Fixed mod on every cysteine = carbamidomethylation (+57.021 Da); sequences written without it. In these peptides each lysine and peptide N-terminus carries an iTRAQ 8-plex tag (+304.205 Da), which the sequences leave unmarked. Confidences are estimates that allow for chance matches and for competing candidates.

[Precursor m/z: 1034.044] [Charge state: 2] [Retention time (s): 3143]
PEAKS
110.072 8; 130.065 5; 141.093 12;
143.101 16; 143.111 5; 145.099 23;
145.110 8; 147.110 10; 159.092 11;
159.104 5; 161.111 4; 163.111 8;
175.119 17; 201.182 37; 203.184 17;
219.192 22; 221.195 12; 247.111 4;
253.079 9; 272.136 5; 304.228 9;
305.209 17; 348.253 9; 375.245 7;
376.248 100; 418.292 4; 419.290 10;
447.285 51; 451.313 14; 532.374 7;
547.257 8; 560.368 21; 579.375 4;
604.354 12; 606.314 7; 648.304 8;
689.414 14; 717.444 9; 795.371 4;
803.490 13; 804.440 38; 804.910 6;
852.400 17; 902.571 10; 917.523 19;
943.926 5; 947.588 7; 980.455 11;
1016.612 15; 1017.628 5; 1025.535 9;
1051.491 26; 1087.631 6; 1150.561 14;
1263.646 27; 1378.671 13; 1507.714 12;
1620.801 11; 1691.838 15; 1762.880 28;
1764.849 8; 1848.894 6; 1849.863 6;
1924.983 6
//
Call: AALEDLVAQGFTGSNNR
How sure: 99%
Also possible: none in contention
PTMs: only the fixed ones | Chemical formula: C81[13C]7H143N26[15N]O30 | Matched intensity: 53% | Cleavages seen: 13 of 16 | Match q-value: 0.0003 | Source protein: Dystonin (C7M84_001424, A0A423TTR8) | Protein positions: 1853-1869 | Taxon: Penaeus vannamei | Measured neutral mass: 2066.073 Da | Stretches of unproven order: G13-N16
Ions assigned: y1 +R 175.12, y5 547.26, y6 +T 648.30, y7 +F 795.37, y8 +G 852.40, y9 +Q 980.46, y10 +A 1051.49, y11 +V 1150.56, y12 +L 1263.65, y13 +D 1378.67, y14 +E 1507.71, y15 +L 1620.80, y16 +A 1691.84, b1 +A 376.25, b2 +A 447.29, b3 +L 560.37, b4 +E 689.41, b5 +D 804.44, b6 +L 917.52, b8 +VA 1087.63, y2-NH3 272.14, a1 348.25, a2 419.29, a3 532.37, precursor-NH3 2+ 1025.54

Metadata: The sample under study is from Penaeus vannamei. Experimental condition: material: hepatopancreas; treatment: white spot syndrome virus infection; time: 12 h post infection. Protein cleavage by trypsin. Instrument used: Q Exactive HF.